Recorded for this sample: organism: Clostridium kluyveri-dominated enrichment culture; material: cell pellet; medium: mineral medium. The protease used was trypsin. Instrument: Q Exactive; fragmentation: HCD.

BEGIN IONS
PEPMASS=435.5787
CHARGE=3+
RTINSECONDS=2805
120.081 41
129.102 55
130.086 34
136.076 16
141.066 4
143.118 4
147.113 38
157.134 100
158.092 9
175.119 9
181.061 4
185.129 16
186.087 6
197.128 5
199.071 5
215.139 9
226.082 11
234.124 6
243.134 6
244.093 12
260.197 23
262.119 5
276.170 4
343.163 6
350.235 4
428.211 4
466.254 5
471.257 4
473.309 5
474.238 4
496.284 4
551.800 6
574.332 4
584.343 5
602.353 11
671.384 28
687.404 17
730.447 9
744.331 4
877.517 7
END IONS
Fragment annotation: 147.113: y1, 260.197: y2, 473.309: y4, 602.353: y5, 730.447: y6, 877.517: y7, 496.284: y8^2+, 185.129: b2, 428.211: b4, 129.102: y1-H2O, 130.086: y1-NH3, 584.343: y5-H2O, 551.800: y9-H2O^2+, 157.134: a2, 215.139: int. IE-CO, 226.082: int. EN-H2O, 234.124: int. NF-CO, 243.134: int. IE, 244.093: int. EN, 262.119: int. NF, 276.170: int. FK, 343.163: int. ENV, 471.257: int. KENV, 120.081: imm. F
Sequences that fit:
- AIENFKENVLK 0.99
Chemical formula: C59H97N15O18
Precursor error: +0.5 ppm
Intensity explained: 77%
Backbone bonds with an ion: 8 of 10
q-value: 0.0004
Order taken from the database: A1-I2, N8-V9